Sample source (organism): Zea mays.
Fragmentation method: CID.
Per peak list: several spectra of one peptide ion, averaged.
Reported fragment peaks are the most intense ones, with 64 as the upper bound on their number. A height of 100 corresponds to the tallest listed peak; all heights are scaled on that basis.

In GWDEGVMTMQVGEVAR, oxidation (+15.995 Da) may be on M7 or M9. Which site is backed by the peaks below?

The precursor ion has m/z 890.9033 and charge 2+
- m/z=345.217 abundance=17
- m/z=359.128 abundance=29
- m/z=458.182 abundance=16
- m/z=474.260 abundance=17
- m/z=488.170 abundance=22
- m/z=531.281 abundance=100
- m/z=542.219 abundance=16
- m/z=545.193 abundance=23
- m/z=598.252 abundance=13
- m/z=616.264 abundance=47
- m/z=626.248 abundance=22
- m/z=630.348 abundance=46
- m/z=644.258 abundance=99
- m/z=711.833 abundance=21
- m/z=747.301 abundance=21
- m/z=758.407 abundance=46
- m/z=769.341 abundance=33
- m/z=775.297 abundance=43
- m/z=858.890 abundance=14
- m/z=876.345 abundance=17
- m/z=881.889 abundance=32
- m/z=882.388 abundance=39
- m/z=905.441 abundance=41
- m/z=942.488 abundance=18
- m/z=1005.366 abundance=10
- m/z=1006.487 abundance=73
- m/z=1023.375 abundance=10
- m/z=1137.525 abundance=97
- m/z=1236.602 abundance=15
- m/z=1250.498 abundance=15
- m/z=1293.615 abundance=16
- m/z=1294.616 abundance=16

Assigned site M9: GWDEGVMTM[+15.9949]QVGEVAR. b7 at 775.297, y8 at 905.441 and y9 at 1006.487 will fit M9 but will not fit M7.

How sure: almost certain
Annotated peaks: 345.217 -> y3; 359.128 -> b3; 474.260 -> y4; 488.170 -> b4; 531.281 -> y5; 545.193 -> b5; 616.264 -> a6; 626.248 -> b6-H2O; 630.348 -> y6; 644.258 -> b6; 711.833 -> y13++; 747.301 -> a7; 758.407 -> y7; 769.341 -> y14++; 775.297 -> b7; 858.890 -> parent-CH4SO++; 876.345 -> b8; 881.889 -> parent-H2O++; 882.388 -> parent-NH3++; 905.441 -> y8; 942.488 -> y9-CH4SO; 1005.366 -> b9-H2O; 1006.487 -> y9; 1023.375 -> b9; 1137.525 -> y10; 1236.602 -> y11; 1250.498 -> b11; 1293.615 -> y12; 1294.616 -> y12 isotope